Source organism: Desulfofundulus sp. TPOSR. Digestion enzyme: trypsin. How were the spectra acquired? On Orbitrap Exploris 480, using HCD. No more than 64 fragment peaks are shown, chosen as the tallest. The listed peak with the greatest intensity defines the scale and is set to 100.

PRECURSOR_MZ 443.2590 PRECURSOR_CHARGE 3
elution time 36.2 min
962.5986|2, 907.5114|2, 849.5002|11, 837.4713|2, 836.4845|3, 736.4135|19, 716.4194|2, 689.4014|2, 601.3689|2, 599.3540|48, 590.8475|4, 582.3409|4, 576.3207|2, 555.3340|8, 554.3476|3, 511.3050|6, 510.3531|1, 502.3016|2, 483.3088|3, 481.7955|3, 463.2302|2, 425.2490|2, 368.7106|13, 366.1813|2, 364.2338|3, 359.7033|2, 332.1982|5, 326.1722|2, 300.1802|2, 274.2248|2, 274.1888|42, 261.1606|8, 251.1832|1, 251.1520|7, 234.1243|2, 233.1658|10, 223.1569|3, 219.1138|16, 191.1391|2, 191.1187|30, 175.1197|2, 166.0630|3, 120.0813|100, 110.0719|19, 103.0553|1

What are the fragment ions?
y1 +R 175.1197; y2 +V 274.1888; y4 +LD 502.3016; y5 +P 599.3540; y5++ 300.1802; y6 +H 736.4135; y6++ 368.7106; y7 +I 849.5002; y7++ 425.2490; y8++ +I 481.7955; y9++ +F 555.3340; y10++ +A 590.8475; b2 +FA 219.1138; b3 +F 366.1813; y6-H2O++ 359.7033; y10-NH3++ 582.3409; a2 191.1187; internal IH-CO 223.1569; internal FI-CO 233.1658; internal IH 251.1520; internal FI 261.1606; internal PLD 326.1722; internal AFI 332.1982; internal IIH 364.2338; internal HPLD 463.2302; internal FIIH 511.3050; H immonium 110.0719; F immonium 120.0813

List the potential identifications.
1. FAFIIHPLDVR: confident

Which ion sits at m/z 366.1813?
Ion: b3. m/z: 366.1813. Corresponds to the first 3 residues (FAF), charge 1+.

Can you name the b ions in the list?
b2 and b3.

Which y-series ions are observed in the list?
y1, y2, y4, y5, y6, y7, y8, y9 and y10.